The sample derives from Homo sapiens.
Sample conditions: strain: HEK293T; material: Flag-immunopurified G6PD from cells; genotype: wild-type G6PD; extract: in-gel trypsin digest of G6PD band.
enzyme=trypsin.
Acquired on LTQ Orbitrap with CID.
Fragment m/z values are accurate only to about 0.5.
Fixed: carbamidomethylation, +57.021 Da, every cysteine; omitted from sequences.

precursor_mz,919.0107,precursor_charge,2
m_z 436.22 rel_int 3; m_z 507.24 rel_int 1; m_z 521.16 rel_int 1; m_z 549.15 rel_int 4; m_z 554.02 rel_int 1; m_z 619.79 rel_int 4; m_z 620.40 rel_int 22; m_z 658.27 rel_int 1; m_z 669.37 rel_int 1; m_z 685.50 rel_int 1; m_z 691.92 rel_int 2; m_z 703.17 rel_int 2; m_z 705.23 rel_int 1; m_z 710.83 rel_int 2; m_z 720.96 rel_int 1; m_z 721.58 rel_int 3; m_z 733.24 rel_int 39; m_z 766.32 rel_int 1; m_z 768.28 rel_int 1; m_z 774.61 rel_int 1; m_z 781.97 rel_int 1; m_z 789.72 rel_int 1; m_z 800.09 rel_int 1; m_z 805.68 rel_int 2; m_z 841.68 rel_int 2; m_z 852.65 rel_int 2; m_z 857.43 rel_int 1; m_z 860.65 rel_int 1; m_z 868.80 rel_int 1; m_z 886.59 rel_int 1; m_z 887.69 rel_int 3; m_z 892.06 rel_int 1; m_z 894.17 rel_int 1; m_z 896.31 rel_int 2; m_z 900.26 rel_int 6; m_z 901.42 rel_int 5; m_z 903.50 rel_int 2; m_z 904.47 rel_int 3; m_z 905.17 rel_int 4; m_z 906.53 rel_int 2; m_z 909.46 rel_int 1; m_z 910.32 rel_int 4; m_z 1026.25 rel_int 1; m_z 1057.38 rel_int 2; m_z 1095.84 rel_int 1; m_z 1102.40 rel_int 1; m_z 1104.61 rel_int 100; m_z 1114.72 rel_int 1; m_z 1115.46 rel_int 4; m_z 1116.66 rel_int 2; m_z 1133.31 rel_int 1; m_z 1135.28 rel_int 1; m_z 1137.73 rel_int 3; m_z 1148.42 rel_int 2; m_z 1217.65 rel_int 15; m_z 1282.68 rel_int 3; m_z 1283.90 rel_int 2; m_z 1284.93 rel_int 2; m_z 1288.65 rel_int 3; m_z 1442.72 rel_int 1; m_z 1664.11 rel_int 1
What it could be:
#1 LPPQAFNHIAKLCSLK (0.90)
PTMs: only the fixed ones; Calculated monoisotopic mass: 1836.0080 Da; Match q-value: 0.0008; Source protein: F-box/LRR-repeat protein 4 (FBXL4, Q9UKA2); Residues: 414-429; Organism: Homo sapiens; Neutral mass: 1836.007 Da; Order not fixed by the main ion series: L1-Q4, A5-K11, L12-K16
Fragment ions: 620.40 y5, 1217.65 b11, 436.22 b4